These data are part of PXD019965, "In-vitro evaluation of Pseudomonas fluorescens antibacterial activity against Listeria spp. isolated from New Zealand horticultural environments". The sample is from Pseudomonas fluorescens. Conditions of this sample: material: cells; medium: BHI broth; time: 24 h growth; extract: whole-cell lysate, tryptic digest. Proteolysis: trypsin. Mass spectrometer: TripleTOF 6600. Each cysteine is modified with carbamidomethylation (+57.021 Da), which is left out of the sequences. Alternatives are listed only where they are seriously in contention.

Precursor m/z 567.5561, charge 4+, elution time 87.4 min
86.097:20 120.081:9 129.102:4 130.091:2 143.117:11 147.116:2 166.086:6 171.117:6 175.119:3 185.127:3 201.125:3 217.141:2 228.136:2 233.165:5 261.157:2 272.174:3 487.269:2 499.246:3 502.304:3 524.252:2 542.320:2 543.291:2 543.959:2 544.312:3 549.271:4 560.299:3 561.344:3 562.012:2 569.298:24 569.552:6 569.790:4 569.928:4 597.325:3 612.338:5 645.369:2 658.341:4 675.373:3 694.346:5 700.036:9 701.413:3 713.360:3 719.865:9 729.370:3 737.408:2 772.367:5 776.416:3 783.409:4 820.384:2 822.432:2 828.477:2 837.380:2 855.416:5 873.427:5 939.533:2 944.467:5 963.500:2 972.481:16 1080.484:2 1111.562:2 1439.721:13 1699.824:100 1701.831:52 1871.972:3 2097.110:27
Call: GLGGLTGAKVESFLDKGIEGYR (confidence 0.90)
Mods: none | Calculated mass: 2266.1957 Da | Precursor error: -0.2 ppm | Bond coverage: 8 of 21 | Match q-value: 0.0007 | Residues the ladder does not order: G4-D15, E19-Y21
Marked peaks:
mz,ion
175.119,y1
524.252,y4
694.346,y6
822.432,y7
2097.110,y20
737.408,y21³⁺
171.117,b2
228.136,b3
544.312,b17³⁺
143.117,a2
86.097,imm L/I
120.081,imm F